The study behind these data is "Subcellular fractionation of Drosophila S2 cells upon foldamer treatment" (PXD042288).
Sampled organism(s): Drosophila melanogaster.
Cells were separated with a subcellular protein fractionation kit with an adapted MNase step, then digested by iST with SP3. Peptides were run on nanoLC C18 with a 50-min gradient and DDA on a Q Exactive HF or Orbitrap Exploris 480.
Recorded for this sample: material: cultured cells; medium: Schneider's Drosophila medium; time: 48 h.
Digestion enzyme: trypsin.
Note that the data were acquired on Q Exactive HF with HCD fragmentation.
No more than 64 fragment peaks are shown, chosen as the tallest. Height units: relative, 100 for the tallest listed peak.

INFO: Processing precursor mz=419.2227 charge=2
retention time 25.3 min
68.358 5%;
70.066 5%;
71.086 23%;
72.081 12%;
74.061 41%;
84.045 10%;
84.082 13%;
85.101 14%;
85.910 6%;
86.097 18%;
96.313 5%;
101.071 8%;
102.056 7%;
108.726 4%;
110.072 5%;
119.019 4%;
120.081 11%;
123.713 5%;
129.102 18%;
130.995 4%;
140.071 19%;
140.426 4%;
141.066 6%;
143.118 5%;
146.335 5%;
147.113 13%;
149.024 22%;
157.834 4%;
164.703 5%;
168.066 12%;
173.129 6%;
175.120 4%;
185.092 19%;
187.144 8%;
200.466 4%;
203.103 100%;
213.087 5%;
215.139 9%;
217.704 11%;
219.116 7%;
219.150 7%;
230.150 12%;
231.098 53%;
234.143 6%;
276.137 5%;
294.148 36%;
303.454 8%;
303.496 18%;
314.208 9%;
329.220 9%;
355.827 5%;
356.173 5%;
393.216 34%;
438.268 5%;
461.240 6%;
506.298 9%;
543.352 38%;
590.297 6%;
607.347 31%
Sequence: TETLVM(+15.99)K
Conf.: 99%
Elemental formula: C35H64N8O13S
Calculated monoisotopic mass: 836.4314 Da
Matched intensity: 63%
Backbone bonds with an ion: 5 of 6
Organism: Drosophila melanogaster
Precursor neutral mass: 836.431 Da
Order taken from the database: T1-E2
Matched peaks: 72.081: immonium V | 74.061: a1+ | 84.045: immonium E-H2O | 84.082: immonium K-NH3 | 86.097: immonium L/I | 102.056: immonium E | 129.102: y1-H2O+ | 147.113: y1+ | 187.144: internal TL-CO | 203.103: a2+ | 213.087: b2-H2O+ | 215.139: internal TL | 230.150: y2-CH4SO+ | 231.098: b2+ | 276.137: y2-H2O+ | 294.148: y2+ | 314.208: internal TLV | 329.220: y3-CH4SO+ | 393.216: y3+ | 461.240: internal TLVM(+15.99) | 506.298: y4+ | 543.352: y5-CH4SO+ | 607.347: y5+